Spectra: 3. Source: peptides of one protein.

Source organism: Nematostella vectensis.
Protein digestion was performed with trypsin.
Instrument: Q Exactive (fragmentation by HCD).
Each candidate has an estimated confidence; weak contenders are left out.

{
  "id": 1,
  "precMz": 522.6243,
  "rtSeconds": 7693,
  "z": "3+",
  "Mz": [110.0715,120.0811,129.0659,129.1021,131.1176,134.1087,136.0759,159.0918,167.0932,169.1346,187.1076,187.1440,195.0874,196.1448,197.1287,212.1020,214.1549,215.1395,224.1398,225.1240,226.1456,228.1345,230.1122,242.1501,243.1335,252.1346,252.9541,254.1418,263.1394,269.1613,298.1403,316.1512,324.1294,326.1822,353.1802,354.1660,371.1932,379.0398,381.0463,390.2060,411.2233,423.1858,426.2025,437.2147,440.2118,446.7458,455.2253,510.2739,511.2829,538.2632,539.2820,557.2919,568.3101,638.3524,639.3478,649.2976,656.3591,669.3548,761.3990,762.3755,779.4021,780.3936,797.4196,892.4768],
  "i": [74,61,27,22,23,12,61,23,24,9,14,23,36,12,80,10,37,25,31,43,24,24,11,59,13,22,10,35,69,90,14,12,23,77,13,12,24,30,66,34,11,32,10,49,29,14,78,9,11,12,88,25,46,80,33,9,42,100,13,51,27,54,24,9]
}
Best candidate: QIESVVLQTLEGHL, probability 0.99
Assigned peaks: y2 (269.1613), y3 (326.1822), y4 (455.2253), y5 (568.3101), y6 (669.3548), y7 (797.4196), b2 (242.1501), b3 (371.1932), b5 (557.2919), b6 (656.3591), y4-H2O (437.2147), y7-H2O (779.4021), y7-NH3 (780.3936), y7-H2O^2 (390.2060), y8-H2O^2 (446.7458), b2-H2O (224.1398), b2-NH3 (225.1240), b3-H2O (353.1802), b3-NH3 (354.1660), b4-H2O (440.2118), b5-H2O (539.2820), b6-H2O (638.3524), a2 (214.1549), int(GH-CO) (167.0932), int(SV) (187.1076), int(TL-CO) (187.1440), int(GH) (195.0874), int(TL-H2O) (197.1287), int(QT-H2O) (212.1020), int(TL) (215.1395), int(QT) (230.1122), int(IE) (243.1335), int(ESV-H2O) (298.1403), int(ESV) (316.1512), int(EGH) (324.1294), Imm-H (110.0715)

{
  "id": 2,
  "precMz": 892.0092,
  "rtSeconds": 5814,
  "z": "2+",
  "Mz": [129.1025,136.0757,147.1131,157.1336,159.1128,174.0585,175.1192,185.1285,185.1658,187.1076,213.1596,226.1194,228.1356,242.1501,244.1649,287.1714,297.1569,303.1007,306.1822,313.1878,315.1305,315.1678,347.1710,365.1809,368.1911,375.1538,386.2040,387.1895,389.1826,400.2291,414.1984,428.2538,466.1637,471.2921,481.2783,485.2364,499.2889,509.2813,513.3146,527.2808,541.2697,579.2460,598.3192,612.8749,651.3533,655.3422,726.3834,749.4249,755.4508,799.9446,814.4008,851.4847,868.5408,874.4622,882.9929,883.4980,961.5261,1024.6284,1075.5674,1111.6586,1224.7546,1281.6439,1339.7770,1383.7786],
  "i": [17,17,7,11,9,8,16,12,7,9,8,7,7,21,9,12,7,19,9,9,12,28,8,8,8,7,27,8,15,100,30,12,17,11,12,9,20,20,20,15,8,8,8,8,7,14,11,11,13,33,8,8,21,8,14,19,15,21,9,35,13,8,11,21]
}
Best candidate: ALTGTDLSGVLNKIPGAR, probability 0.99
Assigned peaks: y1 (175.1192), y4 (400.2291), y5 (513.3146), y7 (755.4508), y8 (868.5408), y10 (1024.6284), y11 (1111.6586), y12 (1224.7546), y12^2 (612.8749), y13 (1339.7770), y15^2 (749.4249), y16^2 (799.9446), b2 (185.1285), b14 (1383.7786), b6-H2O (541.2697), a2 (157.1336), precursor-H2O^2 (882.9929), precursor-NH3^2 (883.4980), int(VL-CO) (185.1658), int(VL) (213.1596), int(PGA) (226.1194), int(LN) (228.1356), int(TGTD) (375.1538), int(GTDL) (387.1895)

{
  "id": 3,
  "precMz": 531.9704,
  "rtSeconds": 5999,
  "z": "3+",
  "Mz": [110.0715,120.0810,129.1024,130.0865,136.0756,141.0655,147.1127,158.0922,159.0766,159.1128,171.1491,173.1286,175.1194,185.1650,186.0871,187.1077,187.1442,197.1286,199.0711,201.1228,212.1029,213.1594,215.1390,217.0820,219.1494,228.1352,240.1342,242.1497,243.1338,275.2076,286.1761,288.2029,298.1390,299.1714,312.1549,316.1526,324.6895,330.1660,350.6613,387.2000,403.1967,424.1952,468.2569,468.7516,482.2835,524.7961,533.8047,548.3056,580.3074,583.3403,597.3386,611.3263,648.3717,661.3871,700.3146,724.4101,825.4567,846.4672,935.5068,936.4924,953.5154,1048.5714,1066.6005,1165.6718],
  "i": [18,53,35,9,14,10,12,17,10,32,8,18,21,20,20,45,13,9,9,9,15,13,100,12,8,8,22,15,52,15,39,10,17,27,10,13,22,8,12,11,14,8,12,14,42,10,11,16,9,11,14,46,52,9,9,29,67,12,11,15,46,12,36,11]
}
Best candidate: IESVVLQTLEGHLR, probability 0.99
Assigned peaks: y1 (175.1194), y2 (288.2029), y4 (482.2835), y5 (611.3263), y6 (724.4101), y7 (825.4567), y8 (953.5154), y9 (1066.6005), y9^2 (533.8047), y10 (1165.6718), y10^2 (583.3403), b2 (243.1338), b3 (330.1660), y1-NH3 (158.0922), y8-H2O (935.5068), y8-NH3 (936.4924), y8-H2O^2 (468.2569), y8-NH3^2 (468.7516), y9-H2O^2 (524.7961), b3-H2O (312.1549), a2 (215.1390), int(SV-CO) (159.1128), int(VL-CO) (185.1650), int(SV) (187.1077), int(ES-H2O) (199.0711), int(VL) (213.1594), int(ES) (217.0820), int(LQ) (242.1497), int(SVV) (286.1761), int(ESV-H2O) (298.1390), int(ESV) (316.1526), Imm-H (110.0715)

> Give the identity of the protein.
Band 7 domain-containing protein (NEMVEDRAFT_v1g189130, A7SF43).

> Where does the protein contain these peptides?
QIESVVLQTLEGHL (98-111), IESVVLQTLEGHLR (99-112), ALTGTDLSGVLNKIPGAR (408-425).

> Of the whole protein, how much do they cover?
The peptides cover 33 of the 427 residues, i.e. 8%.